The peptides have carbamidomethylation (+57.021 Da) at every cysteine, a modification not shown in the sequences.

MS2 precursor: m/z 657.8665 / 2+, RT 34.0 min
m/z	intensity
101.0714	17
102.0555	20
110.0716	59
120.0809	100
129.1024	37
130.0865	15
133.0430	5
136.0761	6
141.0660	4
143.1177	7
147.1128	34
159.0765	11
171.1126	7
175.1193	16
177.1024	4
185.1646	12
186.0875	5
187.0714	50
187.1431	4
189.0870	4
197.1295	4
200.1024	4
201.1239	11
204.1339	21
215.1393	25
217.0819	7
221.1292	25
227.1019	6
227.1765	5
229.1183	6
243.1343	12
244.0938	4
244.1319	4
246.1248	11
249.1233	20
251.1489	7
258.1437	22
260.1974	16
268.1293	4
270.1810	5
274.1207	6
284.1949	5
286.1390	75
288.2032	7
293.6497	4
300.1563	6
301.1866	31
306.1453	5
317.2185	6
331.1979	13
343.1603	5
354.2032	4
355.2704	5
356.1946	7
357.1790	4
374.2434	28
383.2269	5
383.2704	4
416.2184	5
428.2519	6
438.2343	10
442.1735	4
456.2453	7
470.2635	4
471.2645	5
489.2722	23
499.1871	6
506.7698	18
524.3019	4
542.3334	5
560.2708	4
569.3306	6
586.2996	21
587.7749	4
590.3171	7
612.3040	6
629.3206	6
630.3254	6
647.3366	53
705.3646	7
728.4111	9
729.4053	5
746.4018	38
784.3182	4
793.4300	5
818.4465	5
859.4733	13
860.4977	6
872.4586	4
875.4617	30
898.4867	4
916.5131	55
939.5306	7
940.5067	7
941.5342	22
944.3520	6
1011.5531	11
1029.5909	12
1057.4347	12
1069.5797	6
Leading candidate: GEVLGLVGTN[Deamidated]GIGK
Confidence: 0.99
Alternatives: none close
Theoretical neutral mass: 1313.7191 Da | Precursor mass error: -0.5 ppm | Order taken from the database: G1-E2
Annotation: 147.11 [y(1)], 204.13 [y(2)], 317.22 [y(3)], 374.24 [y(4)], 489.27 [y(5)], 590.32 [y(6)], 647.34 [y(7)], 746.40 [y(8)], 859.47 [y(9)], 916.51 [y(10)], 1029.59 [y(11)], 187.07 [b(2)], 286.14 [b(3)], 456.25 [b(5)], 569.33 [b(6)], 129.10 [y(1)-H2O], 130.09 [y(1)-NH3], 629.32 [y(7)-H2O], 898.49 [y(10)-H2O], 268.13 [b(3)-H2O], 438.23 [b(5)-H2O], 159.08 [a(2)], 258.14 [a(3)], 428.25 [a(5)], 270.18 [internal-VLG], 284.19 [internal-LGL], 343.16 [internal-N[Deamidated]GIG], 102.06 [imm E]

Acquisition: Material from Homo sapiens was analysed. The sample: run type: fraction series; strain: Hep3B; material: cells; health: hepatocellular carcinoma; method: Q Exactive, data-dependent LC-MS/MS; fraction: fraction 5. Fragmentation type: HCD.